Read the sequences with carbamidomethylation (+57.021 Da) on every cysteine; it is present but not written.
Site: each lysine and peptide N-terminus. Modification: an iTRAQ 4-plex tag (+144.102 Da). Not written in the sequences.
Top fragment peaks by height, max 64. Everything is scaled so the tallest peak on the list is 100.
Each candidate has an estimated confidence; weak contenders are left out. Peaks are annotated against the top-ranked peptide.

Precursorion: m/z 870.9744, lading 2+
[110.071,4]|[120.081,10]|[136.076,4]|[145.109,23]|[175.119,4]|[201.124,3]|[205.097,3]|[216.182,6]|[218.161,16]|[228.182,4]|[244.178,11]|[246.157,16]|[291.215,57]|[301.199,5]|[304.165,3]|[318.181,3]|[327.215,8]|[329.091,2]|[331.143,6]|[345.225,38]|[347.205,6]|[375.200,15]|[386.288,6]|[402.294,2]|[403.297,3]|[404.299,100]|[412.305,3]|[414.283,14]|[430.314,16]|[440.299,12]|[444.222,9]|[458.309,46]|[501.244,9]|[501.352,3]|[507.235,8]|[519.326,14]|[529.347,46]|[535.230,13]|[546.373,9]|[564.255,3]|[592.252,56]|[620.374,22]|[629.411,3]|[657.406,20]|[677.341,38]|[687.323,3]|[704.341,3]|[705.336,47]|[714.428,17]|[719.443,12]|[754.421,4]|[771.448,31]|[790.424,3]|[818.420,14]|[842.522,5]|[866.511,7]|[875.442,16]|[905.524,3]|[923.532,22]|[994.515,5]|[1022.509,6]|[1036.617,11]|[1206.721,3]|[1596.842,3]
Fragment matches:
- 291.215: y(1) +K
- 404.299: y(2) +L
- 519.326: y(3) +D
- 620.374: y(4) +T
- 719.443: y(5) +V
- 866.511: y(6) +F
- 923.532: y(7) +G
- 1036.617: y(8) +L
- 1206.721: y(10) +GL
- 246.157: b(1) +T
- 375.200: b(2) +E
- 535.230: b(3) +C
- 592.252: b(4) +G
- 705.336: b(5) +L
- 818.420: b(6) +L
- 875.442: b(7) +G
- 1022.509: b(8) +F
- 386.288: y(2)-H2O
- 905.524: y(7)-H2O
- 687.323: b(5)-H2O
- 218.161: a(1)
- 347.205: a(2)
- 507.235: a(3)
- 564.255: a(4)
- 677.341: a(5)
- 790.424: a(6)
- 994.515: a(8)
- 201.124: internal-VT
- 205.097: internal-GF
- 304.165: internal-GFV
- 318.181: internal-LGF
- 331.143: internal-CGL
- 120.081: F immonium
- 145.109: intact tag
Interpretation: TECGLLGFVTDLK
P(correct): 99%
Modified residues: only the fixed ones
Theoretical neutral mass: 1739.9371 Da
Matched intensity: 63%
Bonds covered: 12 of 12
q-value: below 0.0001
Organism: Mus musculus
Measured neutral mass: 1739.934 Da
Order not fixed by the main ion series: none

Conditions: This sample is of Mus musculus origin. Sample details: material: sperm; itraq mix: Cmtm4 knockout and wild type. Enzyme: trypsin. The measurements were made on Q Exactive.